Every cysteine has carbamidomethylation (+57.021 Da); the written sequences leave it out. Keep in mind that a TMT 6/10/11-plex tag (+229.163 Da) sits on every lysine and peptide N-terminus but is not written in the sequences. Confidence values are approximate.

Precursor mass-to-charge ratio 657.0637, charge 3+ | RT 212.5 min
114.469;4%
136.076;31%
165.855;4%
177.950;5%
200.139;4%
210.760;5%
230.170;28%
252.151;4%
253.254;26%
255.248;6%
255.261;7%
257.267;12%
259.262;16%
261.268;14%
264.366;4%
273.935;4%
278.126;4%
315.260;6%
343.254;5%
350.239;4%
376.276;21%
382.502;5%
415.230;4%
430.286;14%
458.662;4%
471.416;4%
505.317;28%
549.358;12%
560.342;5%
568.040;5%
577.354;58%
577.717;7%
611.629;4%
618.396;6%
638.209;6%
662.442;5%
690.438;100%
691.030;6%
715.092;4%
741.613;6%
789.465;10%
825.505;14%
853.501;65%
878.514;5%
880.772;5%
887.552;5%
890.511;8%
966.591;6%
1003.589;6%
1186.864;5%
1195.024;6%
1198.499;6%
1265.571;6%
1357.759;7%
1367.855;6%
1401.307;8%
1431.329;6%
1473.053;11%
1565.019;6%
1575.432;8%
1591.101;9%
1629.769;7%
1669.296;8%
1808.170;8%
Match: LSFLYLLTGNLEK (firm, 99%)
Molecular formula: C88[13C]8H155N17[15N]2O24; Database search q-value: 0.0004; Protein: Coatomer subunit alpha (MGAL_10B085042, A0A8B6EAM9); Species: Mytilus galloprovincialis; Precursor neutral mass: 1968.169 Da; Order taken from the database: G9-N10
Fragment assignments:
ion	m/z
b4	690.438
b5	853.501
b3	577.354
immonium Y	136.076
cleaved tag	230.170
y2	505.317
y1	376.276
a5	825.505
b2	430.286
a3	549.358
y5	789.465
y6	890.511
a1	315.260
y3	618.396
y7	1003.589
b6	966.591
a4	662.442
b1	343.254

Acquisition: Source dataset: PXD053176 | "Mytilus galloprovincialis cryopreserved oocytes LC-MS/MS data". The material is from Mytilus galloprovincialis. Conditions of this sample: material: oocytes; multiplexed conditions: seawater control, DMSO 1.5 M, ethylene glycol 1.5 M, each cryoprotectant with flash freezing or monitored slow freezing; fraction: 8. Digestion enzyme: trypsin. Instrument for these spectra: LTQ Orbitrap Elite.